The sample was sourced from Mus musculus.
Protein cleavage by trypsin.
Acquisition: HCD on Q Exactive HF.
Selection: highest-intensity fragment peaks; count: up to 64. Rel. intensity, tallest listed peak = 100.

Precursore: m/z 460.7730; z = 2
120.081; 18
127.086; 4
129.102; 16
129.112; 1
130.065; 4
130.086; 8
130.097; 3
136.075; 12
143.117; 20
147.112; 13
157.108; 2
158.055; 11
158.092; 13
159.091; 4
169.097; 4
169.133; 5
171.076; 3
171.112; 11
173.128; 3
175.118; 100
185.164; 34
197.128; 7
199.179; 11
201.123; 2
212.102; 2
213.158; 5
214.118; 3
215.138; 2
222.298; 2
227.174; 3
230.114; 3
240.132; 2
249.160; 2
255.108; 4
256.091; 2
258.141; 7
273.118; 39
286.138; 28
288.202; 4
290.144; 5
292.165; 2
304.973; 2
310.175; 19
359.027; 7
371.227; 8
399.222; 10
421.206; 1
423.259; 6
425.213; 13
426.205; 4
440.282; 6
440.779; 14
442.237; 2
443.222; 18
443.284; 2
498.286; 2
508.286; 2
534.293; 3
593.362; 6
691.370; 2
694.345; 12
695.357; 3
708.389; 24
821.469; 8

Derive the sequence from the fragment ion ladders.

The neutral mass calculated from the precursor m/z 460.7730 and charge 2+ is 919.531 Da.

y ladder from the C-terminus, baseline water + proton = 19.018:
y1 147.112: +128.094 = K
y2 310.175: +163.063 = Y
y3 423.259: +113.084 = L/I
y5 593.362: +170.103 = a gap (could be A + V, or G + L/I, in either order)
y6 708.389: +115.027 = a gap consistent with D
y7 821.469: +113.080 = L/I
Subtract the last y ion from the whole peptide (MH+): 99.07 = V

b ions read from the N-terminal end; the starting point is a proton (1.007):
b2 213.158: +212.151 = a gap (could be L/I + V, in either order)
b(n) 498.286: +285.128 = a gap (could be E + R, or V + W, in either order)
Between the last b ion and the whole peptide (MH+ - H2O): 404.24 = a stretch that the mass alone does not identify

That gives VL<gap 115.027><gap 170.103>LYK; these steps do not settle the rest. I and L are not distinguished.

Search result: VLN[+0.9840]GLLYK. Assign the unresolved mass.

115.027 Da is N[+0.9840], whose residues add up to 115.027.
170.103 Da is GL, whose residues add up to 170.106.
Its calculated mass is 919.538 Da, and the precursor gives 919.531.

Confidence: almost certain
Fragment matches:
m/z 185.16: a2
m/z 286.14: int LN[+0.9840]G
m/z 708.39: y6
m/z 310.18: y2
m/z 129.10: y1-H2O
m/z 147.11: y1
m/z 136.08: imm Y
m/z 399.22: int LN[+0.9840]GL
m/z 130.09: y1-NH3
m/z 821.47: y7
m/z 423.26: y3
m/z 593.36: y5
m/z 213.16: b2
m/z 292.17: y2-H2O
m/z 691.37: y6-NH3
m/z 498.29: b5